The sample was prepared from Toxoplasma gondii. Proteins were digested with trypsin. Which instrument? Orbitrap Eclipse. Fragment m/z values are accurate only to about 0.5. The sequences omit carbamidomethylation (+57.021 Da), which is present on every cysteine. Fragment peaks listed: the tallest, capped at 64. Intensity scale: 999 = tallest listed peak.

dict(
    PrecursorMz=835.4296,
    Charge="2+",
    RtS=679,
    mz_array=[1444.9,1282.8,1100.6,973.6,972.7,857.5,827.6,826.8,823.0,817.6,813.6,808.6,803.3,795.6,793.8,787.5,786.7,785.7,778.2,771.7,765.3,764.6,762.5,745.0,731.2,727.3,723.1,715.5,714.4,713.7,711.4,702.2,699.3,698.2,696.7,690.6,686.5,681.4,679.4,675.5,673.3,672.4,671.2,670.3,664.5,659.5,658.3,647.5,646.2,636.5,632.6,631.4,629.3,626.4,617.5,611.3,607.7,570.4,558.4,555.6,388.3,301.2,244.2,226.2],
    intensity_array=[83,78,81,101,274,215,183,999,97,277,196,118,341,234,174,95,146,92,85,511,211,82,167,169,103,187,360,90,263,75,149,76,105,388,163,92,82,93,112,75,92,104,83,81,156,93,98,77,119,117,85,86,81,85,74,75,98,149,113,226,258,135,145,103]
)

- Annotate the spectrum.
  244.2 is y2 +PK, 301.2 is y3 +G, 388.3 is y4 +S, 558.4 is y6 +AV, 972.7 is y10, 1100.6 is y11 +K, 679.4 is y13^2 +QE, 1444.9 is y14 +S, 723.1 is y14^2, 771.7 is y15^2 +P, 226.2 is b2 +KP, 570.4 is b5 +SQE, 698.2 is b6 +K, 1282.8 is b12, 727.3 is y8-NH3, 681.4 is b6-NH3, 795.6 is b7-NH3, 762.5 is b15^2 or y15-H2O^2, 826.8 is precursor-H2O^2, 699.3 is b6 iso1, 973.6 is y10 iso1

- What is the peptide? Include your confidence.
  KPSQEKNNADAVSGPK
Certainty: 0.99
Alternatives: -

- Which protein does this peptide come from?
  Microneme protein MIC17C (MIC17C, S8EXK9), residues 107 to 122; number of other genes with the same peptide: 1.

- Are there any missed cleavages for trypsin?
  The missed-cleavage count is 1, with no cut after K6.

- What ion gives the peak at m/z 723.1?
  What appears at m/z 723.1 is y14^2, namely the last 14 residues (SQEKNNADAVSGPK), charge 2+.